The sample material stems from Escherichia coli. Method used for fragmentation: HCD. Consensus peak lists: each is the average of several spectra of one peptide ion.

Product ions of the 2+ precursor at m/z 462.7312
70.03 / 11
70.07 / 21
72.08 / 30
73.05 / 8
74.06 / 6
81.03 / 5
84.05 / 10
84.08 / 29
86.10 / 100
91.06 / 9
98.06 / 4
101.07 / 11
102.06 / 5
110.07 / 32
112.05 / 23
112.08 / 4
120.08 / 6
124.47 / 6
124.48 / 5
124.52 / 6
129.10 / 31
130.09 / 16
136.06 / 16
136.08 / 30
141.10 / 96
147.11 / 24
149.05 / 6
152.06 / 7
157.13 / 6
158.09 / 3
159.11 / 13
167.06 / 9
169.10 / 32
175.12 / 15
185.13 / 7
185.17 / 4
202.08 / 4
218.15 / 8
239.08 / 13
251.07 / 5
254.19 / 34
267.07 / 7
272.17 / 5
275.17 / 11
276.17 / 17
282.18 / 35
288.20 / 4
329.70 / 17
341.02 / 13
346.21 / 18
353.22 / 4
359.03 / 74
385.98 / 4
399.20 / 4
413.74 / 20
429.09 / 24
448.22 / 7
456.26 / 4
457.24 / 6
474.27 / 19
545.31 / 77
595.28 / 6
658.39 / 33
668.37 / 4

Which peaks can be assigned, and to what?
72.08 immonium V | 84.05 immonium Q-NH3 | 84.08 immonium K-NH3 | 86.10 immonium L/I | 101.07 immonium Q | 129.10 y1-H2O | 130.09 y1-NH3 | 147.11 y1 | 157.13 internal IA-CO | 169.10 b2-H3PO4 | 185.13 internal IA | 218.15 y2 | 239.08 a2 | 267.07 b2 | 275.17 y3 | 282.18 b3-H3PO4 | 329.70 y7(2+) | 346.21 y4 | 353.22 b4-H3PO4 | 413.74 precursor-H3PO4(2+) | 457.24 y5-NH3 | 474.27 y5 | 545.31 y6 | 658.39 y7

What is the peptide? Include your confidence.
1. S(ph)VIAQAGAK - firm, 99%

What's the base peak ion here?
At m/z 86.10 the ion is immonium L/I, which denotes the immonium ion of leucine or isoleucine.

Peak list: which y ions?
y1, y2, y3, y4, y5, y6 and y7.

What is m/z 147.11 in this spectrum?
The peak at m/z 147.11 is y1: the last residue (K), charge 1+.